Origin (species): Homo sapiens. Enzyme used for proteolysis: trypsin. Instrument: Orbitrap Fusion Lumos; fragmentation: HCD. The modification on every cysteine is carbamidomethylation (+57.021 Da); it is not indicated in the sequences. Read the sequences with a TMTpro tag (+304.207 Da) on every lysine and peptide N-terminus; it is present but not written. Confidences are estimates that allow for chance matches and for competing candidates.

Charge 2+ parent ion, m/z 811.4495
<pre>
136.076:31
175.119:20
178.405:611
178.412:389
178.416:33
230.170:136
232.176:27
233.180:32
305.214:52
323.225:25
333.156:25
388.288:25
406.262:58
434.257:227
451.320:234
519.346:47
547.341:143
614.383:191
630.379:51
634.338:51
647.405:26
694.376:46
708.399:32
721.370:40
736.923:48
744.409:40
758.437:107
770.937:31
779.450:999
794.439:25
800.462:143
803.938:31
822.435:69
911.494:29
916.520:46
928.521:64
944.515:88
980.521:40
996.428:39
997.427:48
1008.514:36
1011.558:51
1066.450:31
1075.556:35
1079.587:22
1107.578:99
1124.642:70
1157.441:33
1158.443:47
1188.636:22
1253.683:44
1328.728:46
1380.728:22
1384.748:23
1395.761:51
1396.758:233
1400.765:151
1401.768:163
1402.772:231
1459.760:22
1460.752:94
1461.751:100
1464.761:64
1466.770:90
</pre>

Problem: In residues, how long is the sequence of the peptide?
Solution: It has 7 residues.

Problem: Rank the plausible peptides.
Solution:
1. ELM[Oxidation]QWYK	99%

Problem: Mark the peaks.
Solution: imm(Y) = 136.076 | tag ion = 305.214 | a1 = 406.262 | b1 = 434.257 | y1 = 451.320 | a2 = 519.346 | b2 = 547.341 | y2 = 614.383 | b3-64 = 630.379 | b3 = 694.376 | b4-64 = 758.437 | parent-64^2 = 779.450 | a4 = 794.439 | y3 = 800.462 | b4 = 822.435 | y4-17 = 911.494 | y4 = 928.521 | b5-64 = 944.515 | a5 = 980.521 | b5 = 1008.514 | y5-64 = 1011.558 | y5 = 1075.556 | b6-64 = 1107.578 | y6-64 = 1124.642 | y6 = 1188.636

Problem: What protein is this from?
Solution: Serine/threonine-protein phosphatase 5 (PPP5C, P53041), residues 193 to 199.

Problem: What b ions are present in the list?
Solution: b1, b2, b3, b4 and b5.

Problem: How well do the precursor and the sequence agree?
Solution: Against the calculated m/z of 811.4488, the error is +0.8 ppm.